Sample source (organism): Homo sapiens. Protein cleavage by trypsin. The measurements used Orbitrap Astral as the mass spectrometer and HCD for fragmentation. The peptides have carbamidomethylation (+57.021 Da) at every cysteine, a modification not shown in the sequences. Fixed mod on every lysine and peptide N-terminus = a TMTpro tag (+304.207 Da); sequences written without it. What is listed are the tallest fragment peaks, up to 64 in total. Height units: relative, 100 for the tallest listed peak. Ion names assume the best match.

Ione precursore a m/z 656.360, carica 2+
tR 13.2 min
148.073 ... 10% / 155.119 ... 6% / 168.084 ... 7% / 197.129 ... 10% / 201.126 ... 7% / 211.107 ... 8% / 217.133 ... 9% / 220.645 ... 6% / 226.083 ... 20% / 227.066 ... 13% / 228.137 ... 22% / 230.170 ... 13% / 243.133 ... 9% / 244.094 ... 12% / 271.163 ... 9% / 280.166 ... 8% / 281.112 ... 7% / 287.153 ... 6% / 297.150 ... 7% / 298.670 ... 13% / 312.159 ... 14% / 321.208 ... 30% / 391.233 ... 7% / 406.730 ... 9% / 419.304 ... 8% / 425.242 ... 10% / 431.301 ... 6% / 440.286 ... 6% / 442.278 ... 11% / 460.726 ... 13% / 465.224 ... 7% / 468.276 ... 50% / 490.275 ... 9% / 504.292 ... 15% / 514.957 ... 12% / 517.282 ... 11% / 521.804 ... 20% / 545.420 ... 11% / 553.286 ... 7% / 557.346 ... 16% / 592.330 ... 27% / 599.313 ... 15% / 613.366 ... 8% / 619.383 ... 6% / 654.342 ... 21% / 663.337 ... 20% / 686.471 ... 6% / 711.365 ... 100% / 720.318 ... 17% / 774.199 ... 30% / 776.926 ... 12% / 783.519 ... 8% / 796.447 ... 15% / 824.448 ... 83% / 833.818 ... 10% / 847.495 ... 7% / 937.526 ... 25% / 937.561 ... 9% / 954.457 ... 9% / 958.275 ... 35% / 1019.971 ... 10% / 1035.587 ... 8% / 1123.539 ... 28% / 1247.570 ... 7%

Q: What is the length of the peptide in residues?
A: 8 amino acid residues.

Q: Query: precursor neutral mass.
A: 1310.705 Da. Working: subtract the proton mass 1.00728 from the m/z, then multiply by 2.

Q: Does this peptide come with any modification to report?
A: Nope.

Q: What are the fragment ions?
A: 243.13 y2-18; 440.29 a1; 468.28 b1; 711.37 b3; 796.45 a4; 824.45 b4; 937.53 b5

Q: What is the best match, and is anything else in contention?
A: YQDILNEI
Certainty: 85%
Also possible: nothing close

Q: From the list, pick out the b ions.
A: b1, b3, b4 and b5.

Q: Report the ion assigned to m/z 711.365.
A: At m/z 711.365 the ion is b3, which denotes the first 3 residues (YQD), charge 1+.

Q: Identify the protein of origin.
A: Ras GTPase-activating-like protein IQGAP2 (IQGAP2, Q13576), residues 1393 to 1400.

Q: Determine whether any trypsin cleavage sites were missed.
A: Count: 0.